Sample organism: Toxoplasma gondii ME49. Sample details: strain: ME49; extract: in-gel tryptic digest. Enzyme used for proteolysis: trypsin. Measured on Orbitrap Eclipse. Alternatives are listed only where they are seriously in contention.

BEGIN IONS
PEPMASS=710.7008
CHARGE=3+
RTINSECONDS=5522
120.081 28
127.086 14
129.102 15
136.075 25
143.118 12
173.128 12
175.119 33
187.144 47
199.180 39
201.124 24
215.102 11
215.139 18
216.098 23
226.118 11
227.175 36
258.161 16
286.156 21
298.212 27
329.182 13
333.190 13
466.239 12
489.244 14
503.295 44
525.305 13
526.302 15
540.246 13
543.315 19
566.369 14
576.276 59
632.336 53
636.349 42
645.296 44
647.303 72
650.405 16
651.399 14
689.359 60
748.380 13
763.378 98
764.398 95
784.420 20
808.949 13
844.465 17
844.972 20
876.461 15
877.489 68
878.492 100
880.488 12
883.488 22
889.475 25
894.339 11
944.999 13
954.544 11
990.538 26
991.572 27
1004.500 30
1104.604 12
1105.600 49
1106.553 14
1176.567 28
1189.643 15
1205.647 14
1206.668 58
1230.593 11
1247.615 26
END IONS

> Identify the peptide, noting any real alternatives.
ILAVADSNVAADNLMEGLSAR, probability 0.99

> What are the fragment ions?
175.119 y1 | 199.180 a2 | 227.175 b2 | 298.212 b3 | 329.182 internal GLSA | 333.190 y3 | 503.295 y5 | 632.336 y6 | 763.378 y7 | 784.420 b8 | 876.461 y8 | 883.488 b9 | 1176.567 y11 | 1247.615 y12
Looks chimeric with: TLTNLLQGLYGAR [z=2] - 215.139 b2 | 466.239 y4 | 543.315 b5 | 636.349 y6 | 877.489 y8